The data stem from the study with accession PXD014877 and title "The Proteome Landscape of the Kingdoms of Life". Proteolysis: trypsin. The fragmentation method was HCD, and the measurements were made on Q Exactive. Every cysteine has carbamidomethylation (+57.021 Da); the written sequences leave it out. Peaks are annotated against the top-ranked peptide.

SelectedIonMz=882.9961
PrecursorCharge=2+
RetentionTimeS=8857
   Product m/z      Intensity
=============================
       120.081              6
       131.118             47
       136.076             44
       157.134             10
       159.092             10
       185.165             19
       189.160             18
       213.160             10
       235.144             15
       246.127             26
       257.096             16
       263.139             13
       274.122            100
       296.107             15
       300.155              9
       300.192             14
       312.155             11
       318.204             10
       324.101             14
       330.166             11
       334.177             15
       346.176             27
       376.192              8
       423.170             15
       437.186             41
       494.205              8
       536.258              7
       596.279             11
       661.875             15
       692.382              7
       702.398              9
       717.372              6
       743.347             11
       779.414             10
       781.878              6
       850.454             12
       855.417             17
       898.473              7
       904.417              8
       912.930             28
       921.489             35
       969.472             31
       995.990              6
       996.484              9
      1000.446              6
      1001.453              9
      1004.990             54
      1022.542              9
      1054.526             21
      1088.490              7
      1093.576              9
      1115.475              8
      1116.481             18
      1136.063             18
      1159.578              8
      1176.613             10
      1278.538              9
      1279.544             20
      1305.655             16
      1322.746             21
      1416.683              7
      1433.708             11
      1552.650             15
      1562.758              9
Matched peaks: y8 (898.473), y12 (1322.746), y12^2 (661.875), b3 (330.166), b3-18 (312.155)
Rank 1: LSEIPLTLHSASELVR 60%; or something else 40%